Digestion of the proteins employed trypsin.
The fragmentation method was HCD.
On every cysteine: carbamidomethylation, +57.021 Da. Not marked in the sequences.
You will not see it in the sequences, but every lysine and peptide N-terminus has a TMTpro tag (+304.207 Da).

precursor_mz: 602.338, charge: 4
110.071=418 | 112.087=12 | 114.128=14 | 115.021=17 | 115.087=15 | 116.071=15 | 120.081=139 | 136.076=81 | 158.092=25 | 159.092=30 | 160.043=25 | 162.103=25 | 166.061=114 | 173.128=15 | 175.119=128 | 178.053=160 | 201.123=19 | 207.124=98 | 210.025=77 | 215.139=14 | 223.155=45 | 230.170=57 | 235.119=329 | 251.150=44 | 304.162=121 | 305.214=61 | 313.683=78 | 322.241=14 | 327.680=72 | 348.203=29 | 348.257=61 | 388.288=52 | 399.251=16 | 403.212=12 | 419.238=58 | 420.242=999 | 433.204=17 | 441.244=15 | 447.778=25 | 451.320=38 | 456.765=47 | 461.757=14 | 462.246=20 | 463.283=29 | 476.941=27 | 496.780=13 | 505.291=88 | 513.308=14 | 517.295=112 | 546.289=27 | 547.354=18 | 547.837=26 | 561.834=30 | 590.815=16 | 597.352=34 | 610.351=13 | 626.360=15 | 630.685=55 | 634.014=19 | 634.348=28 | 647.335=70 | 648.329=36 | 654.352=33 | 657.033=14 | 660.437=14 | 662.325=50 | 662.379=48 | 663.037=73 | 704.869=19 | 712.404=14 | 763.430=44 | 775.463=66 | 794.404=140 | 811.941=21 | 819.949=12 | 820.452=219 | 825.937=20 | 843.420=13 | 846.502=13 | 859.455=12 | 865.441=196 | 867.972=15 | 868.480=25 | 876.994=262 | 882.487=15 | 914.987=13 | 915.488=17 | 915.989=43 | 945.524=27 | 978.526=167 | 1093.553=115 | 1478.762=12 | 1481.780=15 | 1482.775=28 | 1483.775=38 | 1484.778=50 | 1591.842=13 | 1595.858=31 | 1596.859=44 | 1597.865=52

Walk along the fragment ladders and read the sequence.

Precursor record: m/z 602.338 | charge 4+ | neutral mass 2405.323 Da.

y fragments, read from the C-terminus, starting with one water and one proton (19.018):
y1 175.119: +156.101 = R
y2 304.162: +129.043 = E
y3 433.204: +129.042 = E
y4 546.289: +113.085 = L/I
y5 647.335: +101.046 = T
y6 794.404: +147.069 = F
y7 865.441: +71.037 = A
y8 978.526: +113.085 = L/I
y9 1093.553: +115.027 = D
Last y ion to whole peptide (MH+): 1312.78 = a stretch of undetermined residues

b ions, from the N-terminus, starting at a proton (1.007):
b1 420.242: +419.235 = D with the terminal +304.21
b2 517.295: +97.053 = P
b3 654.352: +137.057 = H

From b 654.352, y 1093.553 and the neutral mass: 659.43 = a stretch of undetermined residues

That gives DPH[659.43]DLAFTLEER; these steps do not settle the rest. I and L are not distinguished.

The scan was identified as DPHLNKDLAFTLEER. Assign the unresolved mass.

- LNK(tmtpro): calculated 659.429, observed 659.43
Total: 2405.320 Da calculated, 2405.323 Da from the precursor.

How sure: confident
Fragment ions:
- imm H, 110.071
- imm R-NH3, 112.087
- imm F, 120.081
- y1-NH3+, 158.092
- y1+, 175.119
- internal-PH-CO, 207.124
- internal-TL, 215.139
- internal-HL-CO, 223.155
- internal-PH, 235.119
- internal-HL, 251.150
- y2+, 304.162
- whole tag, 305.214
- b3++, 327.680
- internal-PHL, 348.203
- b1+, 420.242
- y3+, 433.204
- b5++, 441.244
- internal-PHLN, 462.246
- b7+++, 476.941
- b2+, 517.295
- y4+, 546.289
- internal-NK, 547.354
- a3+, 626.360
- y13+++, 630.685
- y5+, 647.335
- b3+, 654.352
- internal-LNK, 660.437
- internal-NKD, 662.379
- y14+++, 663.037
- y10++, 763.430
- internal-LNKD, 775.463
- y6+, 794.404
- y11-NH3++, 811.941
- y11++, 820.452
- y7+, 865.441
- y12-NH3++, 868.480
- y12++, 876.994
- y13++, 945.524
- y8+, 978.526
- y9+, 1093.553